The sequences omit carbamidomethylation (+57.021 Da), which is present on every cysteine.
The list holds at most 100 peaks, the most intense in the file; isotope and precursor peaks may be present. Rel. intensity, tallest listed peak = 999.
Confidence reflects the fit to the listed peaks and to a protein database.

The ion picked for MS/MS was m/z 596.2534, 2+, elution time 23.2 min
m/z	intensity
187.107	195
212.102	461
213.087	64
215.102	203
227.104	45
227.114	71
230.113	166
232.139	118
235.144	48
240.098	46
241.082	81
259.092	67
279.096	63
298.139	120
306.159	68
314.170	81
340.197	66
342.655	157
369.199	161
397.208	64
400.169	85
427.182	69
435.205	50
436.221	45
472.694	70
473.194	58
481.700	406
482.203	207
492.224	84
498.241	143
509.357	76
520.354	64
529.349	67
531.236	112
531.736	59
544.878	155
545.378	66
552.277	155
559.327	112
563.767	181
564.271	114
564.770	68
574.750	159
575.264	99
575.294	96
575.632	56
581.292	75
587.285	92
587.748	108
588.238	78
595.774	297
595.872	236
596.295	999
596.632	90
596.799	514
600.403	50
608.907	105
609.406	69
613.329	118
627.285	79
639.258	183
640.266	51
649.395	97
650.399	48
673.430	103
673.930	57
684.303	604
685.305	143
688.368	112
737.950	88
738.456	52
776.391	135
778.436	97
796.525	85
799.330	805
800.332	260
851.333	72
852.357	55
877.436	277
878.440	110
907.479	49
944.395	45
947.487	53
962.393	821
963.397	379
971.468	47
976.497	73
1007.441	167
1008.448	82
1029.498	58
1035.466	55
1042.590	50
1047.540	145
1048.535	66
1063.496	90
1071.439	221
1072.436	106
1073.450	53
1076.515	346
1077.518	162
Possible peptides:
* [+43.0058]-SVYDGEEHGR - firm, 99%
Formula: C48H70N16O20; Theoretical neutral mass: 1190.4952 Da; Mass error: -2.5 ppm; Intensity explained: 36%; Species: Homo sapiens; Residues the ladder does not order: G9-R10
Annotation: y2 (232.139) | y3 (369.199) | y4 (498.241) | y5 (627.285) | y6 (684.303) | y6^2+ (342.655) | y7 (799.330) | y7^2+ (400.169) | y8 (962.393) | y8^2+ (481.700) | y9^2+ (531.236) | b2 (230.113) | y8-18^2+ (472.694) | b2-18 (212.102) | y8-18^2+ 13C (473.194) | y8^2+ 13C (482.203) | y9^2+ 13C (531.736) | y6 13C (685.305) | y7 13C (800.332) | y8 13C (963.397)

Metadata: The biological source of the sample is Homo sapiens. Experimental condition: strain: BT-474; material: cultured breast cancer cells; extract: full proteome, hydrophilic strong anion exchange fractionation; fraction: 19. The protein sample was treated with trypsin for digestion. Precursors were fragmented using HCD.